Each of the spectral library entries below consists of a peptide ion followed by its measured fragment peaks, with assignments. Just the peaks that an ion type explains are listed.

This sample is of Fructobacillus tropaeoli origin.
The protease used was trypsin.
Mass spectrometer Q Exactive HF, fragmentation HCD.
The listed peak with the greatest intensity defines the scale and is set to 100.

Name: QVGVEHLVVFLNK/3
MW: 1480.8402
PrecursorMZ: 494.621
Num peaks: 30
72.081 100 immonium V
84.045 17 immonium E-H2O
84.081 26 immonium K-NH3
86.097 83 immonium L/I
87.056 7 immonium N
101.071 8 a_1
110.072 44 immonium H
120.081 30 immonium F
129.102 73 y_1-H2O
130.086 13 y_1-NH3
147.113 17 y_1
157.097 7 internal-VG
185.165 7 internal-LV-CO
200.139 24 a_2
210.124 7 b_2-H2O
211.108 8 b_2-NH3
213.160 6 internal-LV
228.134 6 b_2
244.128 12 y_2-NH3
247.145 6 internal-VF
249.098 6 internal-EH-H2O
261.156 35 y_2
267.109 10 internal-EH
316.661 6 b_6-H2O++
374.239 13 y_3
380.193 7 internal-EHL
423.198 7 internal-GVEH
521.308 15 y_4
620.377 12 y_5
632.311 9 b_6-H2O
Confidence in the match: very high, 99%

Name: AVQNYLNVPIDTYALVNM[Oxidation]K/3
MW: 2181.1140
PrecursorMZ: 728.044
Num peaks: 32
70.066 100 immonium P
72.081 89 immonium V
74.061 11 y_1++
84.045 9 immonium Q-NH3
86.097 73 immonium L/I
87.056 10 immonium N
101.071 24 immonium Q
129.102 10 y_1-H2O
136.076 56 immonium Y
143.118 28 a_2
147.113 7 y_1
157.134 8 internal-AL-CO
171.113 14 b_2
183.149 37 internal-PI-CO
185.128 9 internal-AL
211.144 15 internal-PI
228.135 11 internal-VQ
243.108 8 internal-QN
278.114 5 internal-NY
294.148 9 y_2
299.171 8 b_3
326.171 30 internal-PID
344.192 8 y_3-CH4SO
408.190 23 y_3
427.218 11 internal-PIDT
443.260 8 y_4-CH4SO
507.258 16 y_4
556.344 6 y_5-CH4SO
576.278 11 b_5
620.340 12 y_5
627.384 7 y_6-CH4SO
691.378 16 y_6
Confidence in the match: very high, 99%

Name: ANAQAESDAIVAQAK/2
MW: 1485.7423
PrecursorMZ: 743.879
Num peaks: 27
84.045 7 immonium E-H2O
86.097 7 immonium L/I
101.071 19 immonium Q
129.103 8 y_1-H2O
147.113 10 y_1
158.092 8 a_2
169.061 15 b_2-NH3
172.108 6 internal-AQ-CO
186.087 100 b_2
200.103 46 internal-AQ
218.150 21 y_2
240.098 9 b_3-NH3
257.124 64 b_3
271.140 11 internal-AQA
314.145 7 internal-NAQ
328.198 6 y_3-H2O
329.182 6 y_3-NH3
346.208 12 y_3
368.155 22 b_4-NH3
385.183 11 b_4
387.188 6 internal-SDAI
417.245 47 y_4
439.193 10 b_5-NH3
456.219 7 b_5
516.313 28 y_5
629.398 7 y_6
700.435 8 y_7
Confidence in the match: very high, 99%